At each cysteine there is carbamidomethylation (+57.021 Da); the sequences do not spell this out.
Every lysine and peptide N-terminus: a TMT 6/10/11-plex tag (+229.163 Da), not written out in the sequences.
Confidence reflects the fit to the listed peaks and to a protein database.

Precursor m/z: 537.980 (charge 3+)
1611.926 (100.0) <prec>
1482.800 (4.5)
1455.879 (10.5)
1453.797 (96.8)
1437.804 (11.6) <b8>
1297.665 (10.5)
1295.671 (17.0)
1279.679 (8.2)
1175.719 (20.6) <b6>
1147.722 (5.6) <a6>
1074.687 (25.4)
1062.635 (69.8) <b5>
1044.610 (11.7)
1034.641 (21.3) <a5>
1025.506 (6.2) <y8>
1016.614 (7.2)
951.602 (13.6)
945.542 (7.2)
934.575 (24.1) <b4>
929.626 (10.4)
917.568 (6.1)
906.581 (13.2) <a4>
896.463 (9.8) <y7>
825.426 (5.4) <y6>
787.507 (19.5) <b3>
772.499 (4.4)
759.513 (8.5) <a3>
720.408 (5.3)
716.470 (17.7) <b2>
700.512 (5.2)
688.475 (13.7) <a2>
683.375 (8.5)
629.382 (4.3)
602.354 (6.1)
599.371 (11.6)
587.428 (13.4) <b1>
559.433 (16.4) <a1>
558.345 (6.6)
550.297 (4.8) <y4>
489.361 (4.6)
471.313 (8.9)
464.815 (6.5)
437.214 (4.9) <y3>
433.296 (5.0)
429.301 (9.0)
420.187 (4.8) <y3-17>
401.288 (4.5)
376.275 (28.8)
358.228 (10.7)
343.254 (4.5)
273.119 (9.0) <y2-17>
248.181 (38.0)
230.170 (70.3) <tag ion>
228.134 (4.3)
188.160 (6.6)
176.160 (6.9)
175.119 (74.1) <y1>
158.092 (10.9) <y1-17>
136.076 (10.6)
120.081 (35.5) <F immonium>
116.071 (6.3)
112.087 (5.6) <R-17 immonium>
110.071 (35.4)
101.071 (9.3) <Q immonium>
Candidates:
1. KEAFQLFDR (confident)
PTMs: only the fixed ones; Chemical formula: C69[13C]8H120N16[15N]2O19; Bond coverage: 7 of 8; Protein: Myosin light polypeptide 6 (MYL6, P60660); Position in protein: 13-21; Species: Homo sapiens; Observed mass: 1610.918 Da; Peptide ends: one end was not made by the enzyme

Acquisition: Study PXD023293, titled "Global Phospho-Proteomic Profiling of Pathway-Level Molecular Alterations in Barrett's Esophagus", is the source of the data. Source organism: Homo sapiens. Sample conditions: material: esophageal biopsy; multiplexed: Barrett's esophagus, paired adjacent normal and non-Barrett's control biopsies. Protease used: trypsin. Instrument: Q Exactive HF-X. Processing: isotope clusters collapsed and converted to charge 1; other peaks left as measured.